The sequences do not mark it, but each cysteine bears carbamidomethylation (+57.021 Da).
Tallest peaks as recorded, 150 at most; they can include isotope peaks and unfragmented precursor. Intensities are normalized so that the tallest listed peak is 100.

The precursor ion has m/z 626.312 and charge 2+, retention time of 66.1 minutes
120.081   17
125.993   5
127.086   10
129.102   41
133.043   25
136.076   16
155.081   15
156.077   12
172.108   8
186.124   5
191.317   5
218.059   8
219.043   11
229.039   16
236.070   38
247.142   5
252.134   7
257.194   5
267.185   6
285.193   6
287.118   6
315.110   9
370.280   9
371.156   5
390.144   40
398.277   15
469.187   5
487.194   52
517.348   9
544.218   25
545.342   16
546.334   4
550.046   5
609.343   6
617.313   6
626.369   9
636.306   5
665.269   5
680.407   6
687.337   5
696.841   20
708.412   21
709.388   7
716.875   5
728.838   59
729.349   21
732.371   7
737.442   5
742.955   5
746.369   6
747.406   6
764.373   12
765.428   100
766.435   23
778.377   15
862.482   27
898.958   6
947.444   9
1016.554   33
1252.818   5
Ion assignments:
F immonium	120.081
internal GP-CO	127.086
C(cam) immonium	133.043
Y immonium	136.076
internal GP	155.081
b2	186.124
y2-H2O	218.059
y2	236.070
internal GPP	252.134
a3	257.194
b3-H2O	267.185
b3	285.193
internal PGC	315.110
a4	370.280
y4	390.144
b4	398.277
y5	487.194
a5	517.348
y6	544.218
b5	545.342
precursor-H2O++	617.313
b6	708.412
b7	765.428
b7 iso1	766.435
b8	862.482
b10	1016.554
Candidate sequences: {"KGVLFYGPPGCG": 0.99}
Mods: only the fixed ones | Monoisotopic mass: 1250.6118 Da | Bonds covered: 8 of 11 | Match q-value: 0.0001 | From protein: Transitional endoplasmic reticulum ATPase (VCP, P55072) | Neutral mass: 1250.609 Da | Order not fixed by the main ion series: K1-G2, P9-G10, C11-G12

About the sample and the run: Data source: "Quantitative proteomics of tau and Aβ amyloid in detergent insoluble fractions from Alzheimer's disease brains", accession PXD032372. Organism(s): Homo sapiens. Recorded for this sample: material: frontal cortex; clinical group: Alzheimer's disease. The digesting enzyme was Lys-N. The instrument in this experiment was Orbitrap Eclipse; ions were fragmented by HCD.